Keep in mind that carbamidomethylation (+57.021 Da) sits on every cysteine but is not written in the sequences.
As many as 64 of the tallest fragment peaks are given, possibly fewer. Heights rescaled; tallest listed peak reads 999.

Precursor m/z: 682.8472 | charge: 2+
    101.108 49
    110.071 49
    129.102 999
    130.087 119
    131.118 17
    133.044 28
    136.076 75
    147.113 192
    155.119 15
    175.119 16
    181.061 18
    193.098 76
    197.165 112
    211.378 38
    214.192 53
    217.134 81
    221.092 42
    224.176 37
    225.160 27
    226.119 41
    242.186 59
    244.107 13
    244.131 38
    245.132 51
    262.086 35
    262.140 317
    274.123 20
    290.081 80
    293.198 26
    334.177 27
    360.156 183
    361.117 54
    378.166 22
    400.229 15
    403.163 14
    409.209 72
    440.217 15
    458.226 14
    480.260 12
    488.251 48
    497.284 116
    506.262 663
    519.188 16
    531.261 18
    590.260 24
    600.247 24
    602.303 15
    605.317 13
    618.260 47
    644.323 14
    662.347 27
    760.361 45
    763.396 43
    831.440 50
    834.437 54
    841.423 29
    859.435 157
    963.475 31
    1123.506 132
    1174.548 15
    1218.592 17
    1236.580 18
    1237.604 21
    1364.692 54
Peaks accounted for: y1 (147.113), y2 (262.140), y3 (409.209), y4 (506.262), y6 (662.347), y7 (763.396), y8 (834.437), y9 (963.475), y10 (1123.506), y11 (1236.580), b2 (242.186), b4 (531.261), b5 (602.303), b7 (760.361), b8 (859.435), b11 (1218.592), y1-18 (129.102), y1-17 (130.087), y2-18 (244.131), y4-18 (488.251), b2-18 (224.176), b2-17 (225.160), b8-18 (841.423), a1 (101.108), a2 (214.192), a8 (831.440), p (1364.692), internal CE-28 (262.086), internal IC (274.123), internal CE (290.081), internal PFD (360.156), internal CEA (361.117), internal ICE (403.163), immonium C(cam) (133.044)
Call: KICEATGVPFDK (99%)
Modified residues: only the fixed ones
Chemical formula: C60H97N15O19S
Calculated mass: 1363.6806 Da
Matched intensity: 78%
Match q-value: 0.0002
Measured neutral mass: 1363.680 Da
Order not shown by the fragments: none

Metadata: Sample: Cupriavidus necator H16. Promoter pull-down assays with crude protein extracts of a Ralstonia eutropha (Cupriavidus necator) H16-derived PHA copolymer-producing strain were used to find putative transcriptional regulators of the phasin gene phaP1 and the depolymerase genes phaZ3 and phaZ5. Extracts came from the growth phase (24 h, basal PHA) and the PHA-accumulation phase (72 h) on canola oil. Sample details: strain: Re2058/pCB113 (derived from H16); material: promoter pull-down eluate from crude protein extract; medium: mineral salts medium with canola oil and urea; treatment: promoter DNA pull-down. enzyme=trypsin. The instrument in this experiment was Q Exactive HF. The peak lists were processed by MaxQuant, which moves fragments of known charge to their 1+ m/z.